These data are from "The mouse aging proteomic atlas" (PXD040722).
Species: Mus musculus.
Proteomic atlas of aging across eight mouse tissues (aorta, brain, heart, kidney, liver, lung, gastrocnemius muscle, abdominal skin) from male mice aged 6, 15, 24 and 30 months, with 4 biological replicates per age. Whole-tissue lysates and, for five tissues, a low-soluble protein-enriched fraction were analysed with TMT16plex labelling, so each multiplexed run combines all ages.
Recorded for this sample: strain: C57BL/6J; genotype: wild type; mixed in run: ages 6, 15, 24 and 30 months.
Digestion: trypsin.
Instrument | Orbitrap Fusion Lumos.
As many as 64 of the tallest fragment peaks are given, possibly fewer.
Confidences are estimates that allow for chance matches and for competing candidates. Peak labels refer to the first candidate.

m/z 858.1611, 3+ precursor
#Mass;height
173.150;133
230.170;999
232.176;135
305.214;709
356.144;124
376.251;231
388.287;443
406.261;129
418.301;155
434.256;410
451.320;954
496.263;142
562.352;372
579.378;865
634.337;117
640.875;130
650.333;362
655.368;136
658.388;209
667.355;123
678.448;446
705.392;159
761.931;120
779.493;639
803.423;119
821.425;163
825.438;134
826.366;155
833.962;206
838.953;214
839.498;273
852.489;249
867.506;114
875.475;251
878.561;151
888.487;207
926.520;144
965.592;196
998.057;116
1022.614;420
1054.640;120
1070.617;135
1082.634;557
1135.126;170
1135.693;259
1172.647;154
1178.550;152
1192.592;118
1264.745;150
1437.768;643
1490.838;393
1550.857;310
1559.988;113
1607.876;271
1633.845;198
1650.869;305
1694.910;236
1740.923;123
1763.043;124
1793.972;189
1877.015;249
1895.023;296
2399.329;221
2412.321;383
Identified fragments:
451.320: y1 +K(tmtpro)
579.378: y2 +Q
678.448: y3 +V
779.493: y4 +T
878.561: y5 +V
965.592: y6 +S
1022.614: y7 +G
1135.693: y8 +L
1264.745: y9 +E
1490.838: y11 +PE
434.256: b1 +(tmtpro)-E
650.333: b3 +SE
1082.634: b4 +K(tmtpro)
1437.768: b7 +PEE
1550.857: b8 +L
1607.876: b9 +G
1694.910: b10 +S
1793.972: b11 +V
1895.023: b12 +T
562.352: y2-17
838.953: b10-18^2
888.487: b11-18^2
1877.015: b12-18
406.261: a1
1054.640: a4
852.489: prec-17^3
356.144: PEE internal
305.214: tag ion
Possible peptides:
1. (tmtpro)-ESEK(tmtpro)PEELGSVTVQK(tmtpro), 99%
PTMs: a TMTpro tag on the N-terminus, a TMTpro tag on K4 and a TMTpro tag on K15 | Molecular formula: C94[13C]21H193N21[15N]6O37 | Theoretical neutral mass: 2571.4577 Da | Intensity explained: 59% | Backbone bonds with an ion: 12 of 14 | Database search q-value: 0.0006 | Observed mass: 2571.461 Da | Termini: one end was not made by the enzyme | Order not shown by the fragments: S2-E3, P5-E6